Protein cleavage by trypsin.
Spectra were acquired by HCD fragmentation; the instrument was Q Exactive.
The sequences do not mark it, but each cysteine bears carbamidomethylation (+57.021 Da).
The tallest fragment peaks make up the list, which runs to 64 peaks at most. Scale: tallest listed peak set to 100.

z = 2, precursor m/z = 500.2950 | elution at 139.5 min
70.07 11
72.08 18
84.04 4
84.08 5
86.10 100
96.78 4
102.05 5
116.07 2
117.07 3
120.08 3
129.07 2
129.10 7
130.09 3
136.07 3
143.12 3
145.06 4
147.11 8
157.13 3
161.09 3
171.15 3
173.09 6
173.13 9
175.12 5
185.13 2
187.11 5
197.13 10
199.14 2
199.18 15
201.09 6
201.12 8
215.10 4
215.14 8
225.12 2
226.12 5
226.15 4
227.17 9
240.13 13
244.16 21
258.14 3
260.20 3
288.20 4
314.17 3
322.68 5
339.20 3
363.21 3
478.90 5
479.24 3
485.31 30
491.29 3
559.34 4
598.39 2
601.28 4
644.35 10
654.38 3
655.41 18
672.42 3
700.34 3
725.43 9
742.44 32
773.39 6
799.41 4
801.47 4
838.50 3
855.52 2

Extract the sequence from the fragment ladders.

The neutral mass calculated from the precursor m/z 500.2950 and charge 2+ is 998.575 Da.

y ladder (C-terminus first), start = water + proton (19.018):
y1 147.11: +128.09 = K
y2 260.20: +113.09 = L/I
y4 485.31: +225.11 = possibly P + Q (order not shown)
y5 598.39: +113.08 = L/I
y6 655.41: +57.02 = G
y7 742.44: +87.03 = S
y8 855.52: +113.08 = L/I
MH+ minus the last y ion: 144.06 = possibly G + S (order not shown)

b-ion series, N-terminus onward, starting at 1.007 (a proton):
b2 145.06: +144.05 = possibly G + S (order not shown)
b3 258.14: +113.08 = L/I

Putting the steps together: <144.05>LSGL<225.11>LK. This is not a full sequence. Each L may be isoleucine.

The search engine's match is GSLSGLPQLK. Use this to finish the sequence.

Gap 144.05 -> GS (144.053)
Gap 225.11 -> PQ (225.111)
Total: 998.576 Da calculated, 998.575 Da from the precursor.

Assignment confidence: 99%
Assigned peaks:
| m/z | ion |
|---|---|
| 147.11 | y1 +K |
| 260.20 | y2 +L |
| 485.31 | y4 +PQ |
| 598.39 | y5 +L |
| 655.41 | y6 +G |
| 742.44 | y7 +S |
| 855.52 | y8 +L |
| 145.06 | b2 +GS |
| 258.14 | b3 +L |
| 129.10 | y1-H2O |
| 130.09 | y1-NH3 |
| 363.21 | y7-NH3^2 |
| 838.50 | y8-NH3 |
| 240.13 | b3-H2O |
| 117.07 | a2 |
| 491.29 | p-H2O^2 |
| 173.13 | int SL-CO |
| 201.12 | int SL |
| 226.12 | int PQ |
| 339.20 | int LPQ |
| 70.07 | immonium P |
| 84.04 | immonium Q-NH3 |
| 84.08 | immonium K-NH3 |
| 86.10 | immonium L/I |